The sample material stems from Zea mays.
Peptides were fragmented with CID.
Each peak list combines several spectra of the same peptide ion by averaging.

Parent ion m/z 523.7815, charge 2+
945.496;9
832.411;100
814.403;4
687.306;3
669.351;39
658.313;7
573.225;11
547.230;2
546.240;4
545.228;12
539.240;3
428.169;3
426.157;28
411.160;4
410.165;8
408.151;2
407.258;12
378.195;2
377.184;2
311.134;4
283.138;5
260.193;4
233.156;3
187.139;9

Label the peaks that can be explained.
260.193	y2+
407.258	y3+
669.351	y5+
832.411	y6+
945.496	y7+
378.195	b3+
814.403	y6-H2O+
187.139	a2+
283.138	YF-CO internal
311.134	YF internal
410.165	FDF internal
426.157	YFD internal
539.240	LYFD internal
573.225	YFDF internal

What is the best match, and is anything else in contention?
{"TLYFDFLK": 0.99}

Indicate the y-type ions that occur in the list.
y2, y3, y5, y6 and y7.

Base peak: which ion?
The peak at m/z 832.411 is y6+: the last 6 residues (YFDFLK), charge 1+.

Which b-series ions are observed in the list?
b3.

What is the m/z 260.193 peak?
The ion at m/z 260.193 is y2+, corresponding to the last 2 residues (LK), charge 1+.